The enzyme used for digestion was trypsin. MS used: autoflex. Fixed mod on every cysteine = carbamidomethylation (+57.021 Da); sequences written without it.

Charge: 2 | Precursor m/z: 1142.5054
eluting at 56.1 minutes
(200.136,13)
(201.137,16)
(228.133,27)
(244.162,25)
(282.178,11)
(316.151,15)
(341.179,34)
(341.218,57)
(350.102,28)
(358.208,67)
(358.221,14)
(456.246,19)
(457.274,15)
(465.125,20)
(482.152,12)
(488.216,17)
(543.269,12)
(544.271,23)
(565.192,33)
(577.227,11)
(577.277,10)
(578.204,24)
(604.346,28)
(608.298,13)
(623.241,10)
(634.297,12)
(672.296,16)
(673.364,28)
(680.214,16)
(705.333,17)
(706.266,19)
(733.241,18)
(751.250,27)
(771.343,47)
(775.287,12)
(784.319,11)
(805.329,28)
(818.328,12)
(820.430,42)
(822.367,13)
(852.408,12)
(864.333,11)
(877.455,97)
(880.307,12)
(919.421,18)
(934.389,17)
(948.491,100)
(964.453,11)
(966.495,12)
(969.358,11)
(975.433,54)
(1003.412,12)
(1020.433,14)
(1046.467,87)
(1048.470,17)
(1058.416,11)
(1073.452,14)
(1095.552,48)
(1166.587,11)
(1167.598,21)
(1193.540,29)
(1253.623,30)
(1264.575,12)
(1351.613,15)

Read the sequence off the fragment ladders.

Since the precursor at m/z 1142.5054 has charge 2+, its neutral mass is 2282.996 Da.

y series (read from the C-terminus; start 19.018, water plus a proton):
y2 244.162: +225.144 = tentatively K + P, order unknown
y3 358.208: +114.046 = N
y4 457.274: +99.066 = V
y5 604.346: +147.072 = F
y6 771.343: +166.997 = S(+79.97)
y8 975.433: +204.090 = tentatively F + G, order unknown
y9 1046.467: +71.034 = A
y10 1193.540: +147.073 = F
y11 1264.575: +71.035 = A
y12 1351.613: +87.038 = S
MH+ exceeds the last y ion by 932.39, corresponding to an unassigned stretch

b series, N-terminal end first, starting from the mass of a proton (1.007):
b2 228.133: +227.126 = tentatively A + R, or L/I + N, or Q + V, order unknown
b3 341.218: +113.085 = L/I
b4 456.246: +115.028 = D
b5 543.269: +87.023 = S
b7 805.329: +262.060 = tentatively D + M(+15.99), order unknown
b9 1020.433: +215.104 = tentatively N + T, or Q + S, order unknown

The complement of y 1351.613 lies 128.07 from b 805.329: Q

That gives [227.126 Da]LDS[262.060 Da]QSAFA[204.090 Da]S(+79.97)FVN[225.144 Da]; these steps do not settle the rest. Mass does not tell L from I, so L stands for either.

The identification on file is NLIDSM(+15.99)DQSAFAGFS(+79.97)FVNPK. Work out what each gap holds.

227.126: NL, 227.127 by calculation
262.060: M(+15.99)D, 262.062 by calculation
204.090: GF, 204.090 by calculation
225.144: PK, 225.148 by calculation
The peptide's calculated mass is 2282.992 Da.

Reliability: secure
Peak annotations: 200.136 a2, 228.133 b2, 244.162 y2, 316.151 internal IDS, 341.179 y3-17, 341.218 b3, 350.102 internal DSM(+15.99), 358.208 y3, 456.246 b4, 457.274 y4, 465.125 internal DSM(+15.99)D, 543.269 b5, 604.346 y5, 672.296 b6-18, 673.364 y6-98, 771.343 y6, 805.329 b7, 820.430 y7-98, 822.367 y15-98^2+, 877.455 y8-98, 948.491 y9-98, 975.433 y8, 1003.412 b9-17, 1020.433 b9, 1046.467 y9, 1073.452 b10-18, 1095.552 y10-98, 1166.587 y11-98, 1193.540 y10, 1253.623 y12-98, 1264.575 y11, 1351.613 y12